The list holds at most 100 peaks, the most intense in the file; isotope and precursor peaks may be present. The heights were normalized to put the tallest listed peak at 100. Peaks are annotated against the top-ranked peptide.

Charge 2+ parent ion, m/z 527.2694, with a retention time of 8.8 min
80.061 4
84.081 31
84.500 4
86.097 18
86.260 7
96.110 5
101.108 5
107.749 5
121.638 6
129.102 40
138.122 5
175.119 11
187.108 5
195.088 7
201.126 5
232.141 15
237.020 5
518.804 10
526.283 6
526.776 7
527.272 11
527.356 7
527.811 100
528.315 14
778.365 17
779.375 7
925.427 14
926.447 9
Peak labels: y1 +R 175.119 | y2 +G 232.141 | y8 778.365 | y9 +F 925.427 | a1 101.108 | p²⁺ 527.272 | imm. K-NH3 84.081 | y8 13C 779.375
Call: KFSTSGVDGR, 90%
Modified residues: none; Formula: C44H72N14O16; Error: -0.8 ppm; Bonds covered: 4 of 9; Source protein: Actin-related protein 2/3 complex subunit (ASPBRDRAFT_128245, A0A1L9UGM6); Organism: Aspergillus brasiliensis; Neutral mass: 1052.524 Da; Order not shown by the fragments: S3-D8

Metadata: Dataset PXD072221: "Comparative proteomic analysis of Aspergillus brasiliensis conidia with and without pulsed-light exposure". Organism of origin: Aspergillus brasiliensis CBS 101740. Recorded for this sample: strain: CBS 101740; material: conidia; treatment: untreated control; dose: 0 J/cm2. Protease: trypsin. Instrument: Q Exactive HF.